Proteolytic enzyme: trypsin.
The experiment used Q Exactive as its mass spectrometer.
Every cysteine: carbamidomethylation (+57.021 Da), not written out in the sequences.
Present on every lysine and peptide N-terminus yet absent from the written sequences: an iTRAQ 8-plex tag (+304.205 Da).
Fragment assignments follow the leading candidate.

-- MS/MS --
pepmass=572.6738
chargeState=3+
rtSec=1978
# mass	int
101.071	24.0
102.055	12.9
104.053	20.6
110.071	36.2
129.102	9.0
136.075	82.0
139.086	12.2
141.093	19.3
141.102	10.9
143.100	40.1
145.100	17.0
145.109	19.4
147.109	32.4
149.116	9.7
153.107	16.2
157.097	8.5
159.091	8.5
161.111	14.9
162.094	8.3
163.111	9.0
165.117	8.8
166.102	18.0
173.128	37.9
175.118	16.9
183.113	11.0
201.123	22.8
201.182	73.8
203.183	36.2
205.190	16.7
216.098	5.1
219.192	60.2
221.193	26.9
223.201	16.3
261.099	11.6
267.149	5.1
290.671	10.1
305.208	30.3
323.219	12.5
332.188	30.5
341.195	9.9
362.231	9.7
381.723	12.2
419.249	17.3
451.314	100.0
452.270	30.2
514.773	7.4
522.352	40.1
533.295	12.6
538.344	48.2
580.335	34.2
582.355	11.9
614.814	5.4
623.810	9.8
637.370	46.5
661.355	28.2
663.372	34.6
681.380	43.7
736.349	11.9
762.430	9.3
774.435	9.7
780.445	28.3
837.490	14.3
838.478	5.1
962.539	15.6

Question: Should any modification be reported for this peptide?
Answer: None.

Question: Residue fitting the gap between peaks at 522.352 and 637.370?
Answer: Subtraction gives 115.018, which matches the residue mass of aspartate (D) (115.027).

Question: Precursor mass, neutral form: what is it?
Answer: Neutral mass: 1715.000 Da; formula: (m/z − 1.00728) × 3.

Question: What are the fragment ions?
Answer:
y_1	451.314
y_3	637.370
b_3	681.380
y_2	522.352
b_3-H2O	663.372
b_2	580.335
cleaved tag	305.208
b_4	780.445
Imm-Q	101.071
y_5²⁺	419.249
y_5	837.490
b_4-H2O	762.430

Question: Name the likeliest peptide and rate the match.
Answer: {"FQTVVTVDAK": 0.99}